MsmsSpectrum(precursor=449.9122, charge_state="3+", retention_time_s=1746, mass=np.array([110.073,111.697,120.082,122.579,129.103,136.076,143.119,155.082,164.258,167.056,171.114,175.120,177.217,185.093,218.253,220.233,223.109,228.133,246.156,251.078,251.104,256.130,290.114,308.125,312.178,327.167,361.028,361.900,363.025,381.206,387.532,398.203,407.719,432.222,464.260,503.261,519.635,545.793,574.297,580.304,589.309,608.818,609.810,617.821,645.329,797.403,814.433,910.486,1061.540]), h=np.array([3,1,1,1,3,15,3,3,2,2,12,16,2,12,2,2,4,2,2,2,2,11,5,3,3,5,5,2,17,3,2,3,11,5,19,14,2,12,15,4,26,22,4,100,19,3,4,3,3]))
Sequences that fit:
1) IGSYLSASTRHR [very high]
PTMs: none; Formula: C57H94N20O18; Explained intensity: 65%; Protein: N-terminal kinase-like protein (SCYL1, Q96KG9); Position in protein: 455-466; Protein's organism: Homo sapiens; Observed mass: 1346.715 Da; Order not fixed by the main ion series: S6-R10
Peak assignments:
- 175.120: y1
- 312.178: y2
- 814.433: y7
- 407.719: y7++
- 464.260: y8++
- 545.793: y9++
- 589.309: y10++
- 617.821: y11++
- 171.114: b2
- 797.403: y7-NH3
- 910.486: y8-NH3
- 580.304: y10-H2O++
- 608.818: y11-H2O++
- 143.119: a2
- 223.109: int(SY-CO)
- 251.104: int(SY)
- 290.114: int(GSY-H2O)
- 308.125: int(GSY)
- 110.073: immonium H
- 136.076: immonium Y

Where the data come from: The sample under study is from Homo sapiens. Digest: trypsin. Peptide fragmentation: HCD.